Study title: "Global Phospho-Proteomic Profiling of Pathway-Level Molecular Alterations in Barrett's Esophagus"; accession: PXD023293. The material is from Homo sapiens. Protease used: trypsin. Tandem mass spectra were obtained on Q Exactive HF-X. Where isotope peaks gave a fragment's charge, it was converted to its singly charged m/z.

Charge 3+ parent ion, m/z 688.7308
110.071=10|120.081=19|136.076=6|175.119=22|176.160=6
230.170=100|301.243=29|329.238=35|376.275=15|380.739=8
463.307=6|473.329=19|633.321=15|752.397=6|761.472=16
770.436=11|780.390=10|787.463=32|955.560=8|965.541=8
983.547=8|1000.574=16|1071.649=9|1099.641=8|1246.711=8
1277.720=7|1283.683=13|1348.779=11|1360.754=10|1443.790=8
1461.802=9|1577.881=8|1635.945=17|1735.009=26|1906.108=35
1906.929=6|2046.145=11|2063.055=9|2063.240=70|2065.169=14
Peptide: RK[TMT6plex]GTDVNVFNTILTTR (confidence 90%)
Modifications: a TMT 6/10/11-plex tag on K2 | Monoisotopic mass: 2063.1690 Da | Intensity explained: 40% | Cleavages seen: 7 of 15 | From protein: Annexin A1 (ANXA1, P04083) | Residues: 213-228 | Organism: Homo sapiens | Stretches of unproven order: R1-D5, V6-N7, I12-T15
Fragment ions: immonium F (120.081) | y1 (175.119) | tag ion (230.170) | b5-NH3 (770.436) | b5 (787.463) | y8 (965.541) | b7-NH3 (983.547) | b7 (1000.574) | a8 (1071.649) | b8 (1099.641) | b9 (1246.711) | y11 (1277.720) | b10 (1360.754) | b11-H2O (1443.790) | b11 (1461.802)